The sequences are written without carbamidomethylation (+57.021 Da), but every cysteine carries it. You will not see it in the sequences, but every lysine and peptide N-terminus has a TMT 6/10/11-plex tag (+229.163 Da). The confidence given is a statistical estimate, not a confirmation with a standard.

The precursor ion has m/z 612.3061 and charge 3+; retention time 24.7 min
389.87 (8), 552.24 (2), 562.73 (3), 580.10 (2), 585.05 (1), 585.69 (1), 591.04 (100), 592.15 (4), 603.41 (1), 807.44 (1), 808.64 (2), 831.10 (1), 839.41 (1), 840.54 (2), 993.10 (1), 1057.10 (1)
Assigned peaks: 389.87 (y4^2), 580.10 (a3)
Match: M(+15.99)CASSCDFVKR
Certainty: 0.60
Lower-ranked matches: none in contention
Precursor neutral mass: 1833.896 Da

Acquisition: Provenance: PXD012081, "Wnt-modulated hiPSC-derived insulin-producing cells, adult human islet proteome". The sample comes from Homo sapiens. Digestion of the proteins employed trypsin. The spectra come from Orbitrap Fusion, and fragmentation was by CID. Fragment tolerance: 0.5 m/z.